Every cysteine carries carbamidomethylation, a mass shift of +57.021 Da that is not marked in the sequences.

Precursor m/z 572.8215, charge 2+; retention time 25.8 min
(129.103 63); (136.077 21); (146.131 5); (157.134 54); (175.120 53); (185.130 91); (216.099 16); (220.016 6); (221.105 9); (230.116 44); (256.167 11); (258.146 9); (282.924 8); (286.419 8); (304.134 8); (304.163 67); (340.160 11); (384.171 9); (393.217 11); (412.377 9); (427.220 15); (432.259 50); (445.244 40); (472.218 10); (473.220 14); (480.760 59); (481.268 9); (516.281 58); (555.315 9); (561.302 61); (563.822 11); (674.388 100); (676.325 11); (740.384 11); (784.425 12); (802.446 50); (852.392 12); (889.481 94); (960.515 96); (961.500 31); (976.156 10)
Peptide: LAASQIEKQ[Deamidated]R
Match probability: 99%
Calculated monoisotopic mass: 1143.6248 Da; Cleavages seen: 9 of 9; Measured neutral mass: 1143.628 Da; Order taken from the database: none
Marked peaks: {"a2": 157.134, "y1": 175.120, "b2": 185.130, "SQ internal": 216.099, "AAS internal": 230.116, "b3": 256.167, "EK internal": 258.146, "y2": 304.163, "y6-NH3++": 393.217, "y3": 432.259, "y7++": 445.244, "y8++": 480.760, "y9++": 516.281, "y4": 561.302, "p-H2O++": 563.822, "y5": 674.388, "y6": 802.446, "y7": 889.481, "y8": 960.515}

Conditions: The biological source of the sample is Homo sapiens. Proteins were subjected to digestion with trypsin. Fragmentation | HCD.